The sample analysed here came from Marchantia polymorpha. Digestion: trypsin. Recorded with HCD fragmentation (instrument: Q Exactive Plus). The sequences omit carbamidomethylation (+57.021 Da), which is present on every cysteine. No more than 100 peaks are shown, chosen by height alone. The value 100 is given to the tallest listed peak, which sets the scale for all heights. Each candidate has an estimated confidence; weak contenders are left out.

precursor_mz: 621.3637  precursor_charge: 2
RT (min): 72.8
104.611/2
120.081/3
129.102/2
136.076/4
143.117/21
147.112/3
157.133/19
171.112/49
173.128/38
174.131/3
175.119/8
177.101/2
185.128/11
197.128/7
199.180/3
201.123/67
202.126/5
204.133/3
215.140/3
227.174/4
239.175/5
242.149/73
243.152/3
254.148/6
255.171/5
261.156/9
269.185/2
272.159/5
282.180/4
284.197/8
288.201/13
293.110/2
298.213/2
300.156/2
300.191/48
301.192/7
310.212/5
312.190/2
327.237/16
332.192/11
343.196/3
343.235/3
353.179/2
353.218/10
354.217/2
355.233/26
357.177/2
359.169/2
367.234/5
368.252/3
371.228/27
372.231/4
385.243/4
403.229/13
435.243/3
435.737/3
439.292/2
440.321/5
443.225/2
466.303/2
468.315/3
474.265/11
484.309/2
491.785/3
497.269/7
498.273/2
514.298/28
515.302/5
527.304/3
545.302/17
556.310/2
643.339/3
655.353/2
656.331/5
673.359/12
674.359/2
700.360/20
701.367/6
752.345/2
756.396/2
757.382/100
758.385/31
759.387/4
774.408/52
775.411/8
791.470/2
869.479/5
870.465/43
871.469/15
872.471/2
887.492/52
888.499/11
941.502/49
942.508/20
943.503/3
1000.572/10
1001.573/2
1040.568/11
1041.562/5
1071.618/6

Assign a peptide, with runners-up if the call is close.
GLAILTQAAAAGGK (99%)

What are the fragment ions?
ion	m/z
y1 +K	147.112
y2 +G	204.133
y3 +G	261.156
y4 +A	332.192
y5 +A	403.229
y6 +A	474.265
y7 +A	545.302
y8 +Q	673.359
y9 +T	774.408
y10 +L	887.492
y11 +I	1000.572
y12 +A	1071.618
b2 +GL	171.112
b3 +A	242.149
b4 +I	355.233
b5 +L	468.315
y1-H2O	129.102
y8-NH3	656.331
y9-H2O	756.396
y9-NH3	757.382
y10-H2O	869.479
y10-NH3	870.465
y10-H2O²⁺	435.243
y10-NH3²⁺	435.737
y11-H2O²⁺	491.785
y12-H2O²⁺	527.304
a2	143.117
a4	327.237
a5	440.321
internal-LA-CO	157.133
internal-LA	185.128
internal-LT-H2O	197.128
internal-IL-CO	199.180
internal-LT	215.140
internal-IL	227.174
internal-LAI	298.213
internal-LTQ	343.196
b3+i	243.152
y8+i	674.359
y9-NH3+i	758.385
y9-NH3+2i	759.387
y9+i	775.411
y10-NH3+i	871.469
y10-NH3+2i	872.471
y10+i	888.499
y11+i	1001.573